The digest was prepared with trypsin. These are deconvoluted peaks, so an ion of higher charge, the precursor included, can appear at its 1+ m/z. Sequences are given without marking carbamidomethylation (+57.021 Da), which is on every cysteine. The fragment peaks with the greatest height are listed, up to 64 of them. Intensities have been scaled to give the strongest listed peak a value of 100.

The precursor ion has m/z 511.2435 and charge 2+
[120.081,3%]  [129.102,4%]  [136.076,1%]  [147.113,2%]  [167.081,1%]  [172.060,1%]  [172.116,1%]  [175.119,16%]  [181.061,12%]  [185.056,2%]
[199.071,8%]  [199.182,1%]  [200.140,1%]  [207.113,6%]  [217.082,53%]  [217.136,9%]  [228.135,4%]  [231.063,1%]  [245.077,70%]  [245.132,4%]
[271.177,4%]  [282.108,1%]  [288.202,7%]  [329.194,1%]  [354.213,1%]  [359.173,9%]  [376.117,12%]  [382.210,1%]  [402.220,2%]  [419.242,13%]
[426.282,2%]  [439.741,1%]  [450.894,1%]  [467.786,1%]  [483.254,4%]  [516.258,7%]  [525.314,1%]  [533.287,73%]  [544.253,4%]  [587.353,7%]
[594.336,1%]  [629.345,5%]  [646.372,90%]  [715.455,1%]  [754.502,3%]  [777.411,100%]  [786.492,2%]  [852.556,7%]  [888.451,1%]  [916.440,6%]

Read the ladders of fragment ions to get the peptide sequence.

The precursor has m/z 511.2435 and charge 2+, which gives a neutral mass of 1020.472 Da.

y series, reading in from the C-terminus, initial value water plus a proton (19.018):
y1 175.119: +156.101 = R
y2 288.202: +113.083 = L/I
y3 419.242: +131.040 = M
y4 533.287: +114.045 = N
y5 646.372: +113.085 = L/I
y6 777.411: +131.039 = M
Last y ion to whole peptide (MH+): 244.07 = possibly D + E, or M(+15.99) + P (order not shown)

b ladder as read from the N-terminus, with a proton (1.007) as the base:
b2 245.077: +244.070 = possibly D + E, or M(+15.99) + P (order not shown)
b3 376.117: +131.040 = M

Result: [244.070 Da]MLNMLR, incomplete where a mass is shown. L is written for L/I.

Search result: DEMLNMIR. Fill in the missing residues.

DE weighs 244.070, for the gap of 244.070.
Calculated mass 1020.473 Da; observed 1020.472 Da.

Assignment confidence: 99%
Marked peaks: y6 = 777.411 | y5 = 646.372 | y4 = 533.287 | b2 = 245.077 | a2 = 217.082 | y1 = 175.119 | y3 = 419.242 | b3 = 376.117 | MLN internal = 359.173 | ML-CO internal = 217.136 | y2 = 288.202 | y4-NH3 = 516.258 | y5-NH3 = 629.345 | LN internal = 228.135 | ML internal = 245.132 | y2-NH3 = 271.177 | y3-NH3 = 402.220 | LN-CO internal = 200.140 | y7-H2O = 888.451